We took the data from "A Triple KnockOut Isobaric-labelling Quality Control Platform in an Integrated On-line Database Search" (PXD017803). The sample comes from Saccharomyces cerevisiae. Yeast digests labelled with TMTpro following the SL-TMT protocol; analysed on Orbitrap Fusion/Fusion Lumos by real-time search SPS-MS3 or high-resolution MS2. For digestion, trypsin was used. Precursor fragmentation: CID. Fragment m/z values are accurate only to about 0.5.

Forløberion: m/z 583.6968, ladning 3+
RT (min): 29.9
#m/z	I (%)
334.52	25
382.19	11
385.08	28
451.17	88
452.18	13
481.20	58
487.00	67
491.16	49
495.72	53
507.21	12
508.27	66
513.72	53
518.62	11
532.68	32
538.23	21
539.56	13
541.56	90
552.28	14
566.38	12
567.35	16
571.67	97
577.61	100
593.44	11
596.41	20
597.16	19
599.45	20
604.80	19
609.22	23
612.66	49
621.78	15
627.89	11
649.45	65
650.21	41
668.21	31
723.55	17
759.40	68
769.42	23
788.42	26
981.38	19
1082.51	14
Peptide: (+304.21)-DLLIPAVNGTK(+304.21) (99%)
Elemental formula: C65[13C]14H137N19[15N]2O22 | Explained intensity: 32% | Bonds covered: 5 of 10 | From protein: Putative uncharacterized oxidoreductase YGL039W (YGL039W, P53183) | Species: Saccharomyces cerevisiae | Measured neutral mass: 1748.069 Da | Residues the ladder does not order: D1-I4, P5-V7
Fragment assignments:
- y(1), 451.17
- y(3), 609.22
- y(4), 723.55
- y(7)++, 495.72
- b(4), 759.40
- b(7)++, 513.72
- b(9)++, 599.45
- y(2) or y(8)++, 552.28
- parent-H2O+++, 577.61
- y(1) 13C, 452.18